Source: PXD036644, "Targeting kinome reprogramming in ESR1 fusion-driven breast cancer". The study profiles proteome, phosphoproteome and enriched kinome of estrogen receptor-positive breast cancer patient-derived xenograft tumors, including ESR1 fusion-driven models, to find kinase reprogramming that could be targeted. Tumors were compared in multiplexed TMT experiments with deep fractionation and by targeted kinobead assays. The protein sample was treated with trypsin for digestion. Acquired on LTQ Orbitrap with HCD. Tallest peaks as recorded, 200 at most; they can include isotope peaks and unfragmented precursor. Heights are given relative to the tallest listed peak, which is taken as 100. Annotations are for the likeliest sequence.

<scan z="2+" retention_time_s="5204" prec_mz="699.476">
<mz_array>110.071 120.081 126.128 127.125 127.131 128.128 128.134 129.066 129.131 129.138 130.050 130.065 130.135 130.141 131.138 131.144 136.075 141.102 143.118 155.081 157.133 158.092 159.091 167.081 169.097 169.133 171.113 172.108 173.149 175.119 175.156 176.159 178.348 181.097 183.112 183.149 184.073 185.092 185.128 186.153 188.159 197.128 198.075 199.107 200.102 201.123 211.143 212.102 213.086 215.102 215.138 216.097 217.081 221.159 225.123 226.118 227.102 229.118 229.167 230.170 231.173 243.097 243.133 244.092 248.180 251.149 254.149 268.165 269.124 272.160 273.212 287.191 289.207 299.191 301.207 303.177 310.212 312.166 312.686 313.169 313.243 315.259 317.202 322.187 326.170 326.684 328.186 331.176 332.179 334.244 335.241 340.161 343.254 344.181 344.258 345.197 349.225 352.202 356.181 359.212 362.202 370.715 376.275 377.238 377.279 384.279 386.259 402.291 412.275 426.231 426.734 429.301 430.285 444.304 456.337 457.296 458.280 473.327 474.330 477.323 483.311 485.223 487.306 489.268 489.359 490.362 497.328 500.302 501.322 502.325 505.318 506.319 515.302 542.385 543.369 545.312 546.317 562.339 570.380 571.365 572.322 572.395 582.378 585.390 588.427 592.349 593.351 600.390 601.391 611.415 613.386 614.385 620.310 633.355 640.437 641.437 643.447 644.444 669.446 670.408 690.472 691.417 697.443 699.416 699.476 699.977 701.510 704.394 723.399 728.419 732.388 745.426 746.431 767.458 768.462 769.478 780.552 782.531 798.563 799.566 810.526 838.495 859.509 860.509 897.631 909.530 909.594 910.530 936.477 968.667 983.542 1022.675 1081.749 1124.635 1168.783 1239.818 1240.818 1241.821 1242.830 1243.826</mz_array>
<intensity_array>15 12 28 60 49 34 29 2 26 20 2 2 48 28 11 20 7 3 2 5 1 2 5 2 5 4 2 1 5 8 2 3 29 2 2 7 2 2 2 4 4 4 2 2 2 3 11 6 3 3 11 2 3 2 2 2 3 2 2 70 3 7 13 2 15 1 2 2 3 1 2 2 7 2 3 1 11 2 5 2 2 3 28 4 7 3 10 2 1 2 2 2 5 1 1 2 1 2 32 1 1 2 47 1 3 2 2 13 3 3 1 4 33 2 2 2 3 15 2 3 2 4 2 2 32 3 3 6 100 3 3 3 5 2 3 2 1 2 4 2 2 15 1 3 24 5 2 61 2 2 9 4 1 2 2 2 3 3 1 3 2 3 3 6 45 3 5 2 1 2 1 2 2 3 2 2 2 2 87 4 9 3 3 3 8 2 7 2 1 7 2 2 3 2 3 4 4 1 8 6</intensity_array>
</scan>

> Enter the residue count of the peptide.
Number of residues: 9.

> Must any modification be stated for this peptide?
Yes, record a TMT 6/10/11-plex tag on the N-terminus and a TMT 6/10/11-plex tag on K9.

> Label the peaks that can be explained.
376.275 [y1] | 489.359 [y2] | 588.427 [y3] | 701.510 [y4] | 798.563 [y5] | 897.631 [y6] | 968.667 [y7] | 1081.749 [y8] | 317.202 [b1] | 430.285 [b2] | 501.322 [b3] | 600.390 [b4] | 697.443 [b5] | 810.526 [b6] | 909.594 [b7] | 1022.675 [b8] | 412.275 [b2-18] | 483.311 [b3-18] | 582.378 [b4-18] | 289.207 [a1] | 402.291 [a2] | 473.327 [a3] | 572.395 [a4] | 669.446 [a5] | 782.531 [a6] | 690.472 [parent-18^2] | 699.476 [parent^2] | 143.118 [int(AV-28)] | 157.133 [int(IA-28)] | 169.133 [int(VP-28)] | 171.113 [int(AV)] | 183.149 [int(PI-28)] | 185.128 [int(IA)] | 197.128 [int(VP)] | 211.143 [int(PI)] | 268.165 [int(AVP)] | 310.212 [int(VPI)] | 230.170 [whole tag] | 126.128 [reporter] | 127.125 [reporter] | 127.131 [reporter] | 128.128 [reporter] | 128.134 [reporter] | 129.131 [reporter] | 129.138 [reporter] | 130.135 [reporter] | 130.141 [reporter] | 131.138 [reporter] | 131.144 [reporter] | 231.173 [whole tag iso1] | 377.279 [y1 iso1] | 474.330 [a3 iso1] | 490.362 [y2 iso1] | 502.325 [b3 iso1] | 601.391 [b4 iso1] | 699.977 [parent^2 iso1] | 799.566 [y5 iso1]

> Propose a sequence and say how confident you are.
[TMT6plex]-SIAVPIVLK[TMT6plex]
ID confidence: near certain, 99%

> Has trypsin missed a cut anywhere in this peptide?
No, none.

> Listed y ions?
y1, y2, y3, y4, y5, y6, y7 and y8.

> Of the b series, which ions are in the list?
b1, b2, b3, b4, b5, b6, b7 and b8.